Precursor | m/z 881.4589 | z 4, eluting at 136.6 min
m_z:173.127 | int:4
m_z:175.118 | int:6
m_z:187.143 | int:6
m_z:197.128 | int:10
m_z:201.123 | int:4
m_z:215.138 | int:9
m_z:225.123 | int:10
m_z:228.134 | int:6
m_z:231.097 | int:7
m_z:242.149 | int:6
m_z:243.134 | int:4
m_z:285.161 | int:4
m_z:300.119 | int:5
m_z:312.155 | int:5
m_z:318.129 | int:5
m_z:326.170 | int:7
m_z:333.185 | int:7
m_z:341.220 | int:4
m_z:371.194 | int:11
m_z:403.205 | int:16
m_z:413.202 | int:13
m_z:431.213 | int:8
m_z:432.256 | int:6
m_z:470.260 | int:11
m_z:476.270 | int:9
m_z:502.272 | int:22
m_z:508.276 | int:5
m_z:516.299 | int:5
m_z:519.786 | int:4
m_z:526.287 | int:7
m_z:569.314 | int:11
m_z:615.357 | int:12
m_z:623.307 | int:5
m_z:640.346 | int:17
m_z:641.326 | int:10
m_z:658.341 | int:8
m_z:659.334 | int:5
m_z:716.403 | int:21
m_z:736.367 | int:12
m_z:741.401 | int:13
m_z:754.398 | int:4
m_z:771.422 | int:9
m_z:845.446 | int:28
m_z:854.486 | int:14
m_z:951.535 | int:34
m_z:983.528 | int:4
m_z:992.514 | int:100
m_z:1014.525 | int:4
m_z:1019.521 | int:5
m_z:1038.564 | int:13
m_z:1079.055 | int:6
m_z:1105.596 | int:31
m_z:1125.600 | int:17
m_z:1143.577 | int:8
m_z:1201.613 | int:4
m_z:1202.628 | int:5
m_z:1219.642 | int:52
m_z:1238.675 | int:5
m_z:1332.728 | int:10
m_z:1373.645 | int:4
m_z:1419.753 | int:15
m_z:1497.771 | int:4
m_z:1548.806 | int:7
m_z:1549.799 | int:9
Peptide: (+42.01)-SIQVEHPAGGYKKLFETVEELSSPLTAHVTGR
P(correct): 99%
Calculated monoisotopic mass: 3521.8154 Da
Bonds covered: 16 of 31
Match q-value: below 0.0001
Species: Homo sapiens
Observed mass: 3521.806 Da
Residues whose order the peaks leave open: S1-I2, E5-H6, P7-L14, F15-E20, T30-G31
Peak assignments:
175.118 y1+
215.138 a2+
225.123 b2-H2O+
243.134 b2+
285.161 y5++
333.185 y3+
341.220 int IQV
371.194 b3+
432.256 y4+
470.260 b4+
476.270 y9++
519.786 y10++
569.314 y5+
640.346 y6+
658.341 y18+++
736.367 b6+
741.401 y7+
854.486 y8+
951.535 y9+
1038.564 y10+
1125.600 y11+
1238.675 y12+
1419.753 b13-H2O+

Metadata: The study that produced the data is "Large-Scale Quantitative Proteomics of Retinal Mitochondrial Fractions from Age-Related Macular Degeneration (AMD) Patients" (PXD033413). The sample was taken from Homo sapiens. Conditions of this sample: material: retinal pigment epithelium, organelle-enriched fraction; clinical group: early AMD (Minnesota Grading System stage 2). Proteins were subjected to digestion with trypsin. For these measurements the instrument was Orbitrap Fusion Lumos.